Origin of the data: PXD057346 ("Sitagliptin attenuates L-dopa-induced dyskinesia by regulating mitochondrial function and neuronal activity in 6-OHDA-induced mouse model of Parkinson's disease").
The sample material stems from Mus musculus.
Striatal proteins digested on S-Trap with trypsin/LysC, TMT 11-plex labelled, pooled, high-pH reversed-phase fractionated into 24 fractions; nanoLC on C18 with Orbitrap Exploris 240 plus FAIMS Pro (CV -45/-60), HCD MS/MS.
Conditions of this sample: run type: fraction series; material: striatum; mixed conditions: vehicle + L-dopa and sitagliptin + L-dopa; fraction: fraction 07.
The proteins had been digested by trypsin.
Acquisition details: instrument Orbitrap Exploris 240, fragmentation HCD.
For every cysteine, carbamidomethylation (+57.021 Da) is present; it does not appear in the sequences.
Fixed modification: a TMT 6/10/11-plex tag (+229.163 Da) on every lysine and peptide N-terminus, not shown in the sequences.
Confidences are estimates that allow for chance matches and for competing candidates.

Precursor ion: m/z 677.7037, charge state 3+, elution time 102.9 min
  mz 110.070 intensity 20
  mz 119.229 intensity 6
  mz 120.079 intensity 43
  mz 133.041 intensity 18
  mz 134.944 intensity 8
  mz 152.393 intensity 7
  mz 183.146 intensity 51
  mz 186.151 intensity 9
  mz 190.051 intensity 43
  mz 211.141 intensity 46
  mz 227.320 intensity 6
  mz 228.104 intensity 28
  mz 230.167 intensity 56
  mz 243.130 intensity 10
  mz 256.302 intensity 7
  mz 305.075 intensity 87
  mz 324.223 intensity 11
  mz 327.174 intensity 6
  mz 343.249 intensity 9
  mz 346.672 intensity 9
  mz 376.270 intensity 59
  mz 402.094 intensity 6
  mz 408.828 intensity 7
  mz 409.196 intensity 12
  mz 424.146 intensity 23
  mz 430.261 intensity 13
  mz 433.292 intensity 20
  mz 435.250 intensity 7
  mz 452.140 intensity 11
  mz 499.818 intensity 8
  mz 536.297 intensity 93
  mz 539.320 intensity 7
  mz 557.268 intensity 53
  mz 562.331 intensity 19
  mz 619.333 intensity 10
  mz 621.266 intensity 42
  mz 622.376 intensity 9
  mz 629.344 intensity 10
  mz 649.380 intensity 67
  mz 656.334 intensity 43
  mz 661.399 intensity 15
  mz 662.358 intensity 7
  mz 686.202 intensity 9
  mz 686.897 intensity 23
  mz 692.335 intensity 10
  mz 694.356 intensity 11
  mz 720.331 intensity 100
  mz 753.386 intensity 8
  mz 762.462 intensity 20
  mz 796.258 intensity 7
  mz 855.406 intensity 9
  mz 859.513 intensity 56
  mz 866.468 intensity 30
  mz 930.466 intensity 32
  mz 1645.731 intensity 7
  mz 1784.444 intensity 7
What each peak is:
376.270	y1+
536.297	y2+
649.380	y3+
762.462	y4+
859.513	y5+
430.261	y5++
621.266	b3+
720.331	b4+
930.466	b6+
557.268	b3-CH4SO+
656.334	b4-CH4SO+
753.386	b5-CH4SO+
866.468	b6-CH4SO+
692.335	a4+
324.223	PLL internal
133.041	C(cam) immonium
230.167	tag ion
Proposed sequence: M(+15.99)EDVPLLEPLICK
Assignment confidence: 99%
Elemental formula: C85[13C]8H157N17[15N]2O26S2 | Precursor error: -15.0 ppm | Explained intensity: 53% | Backbone bonds with an ion: 8 of 12 | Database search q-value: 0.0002 | Order not shown by the fragments: M1-D3, P5-L6, L7-E8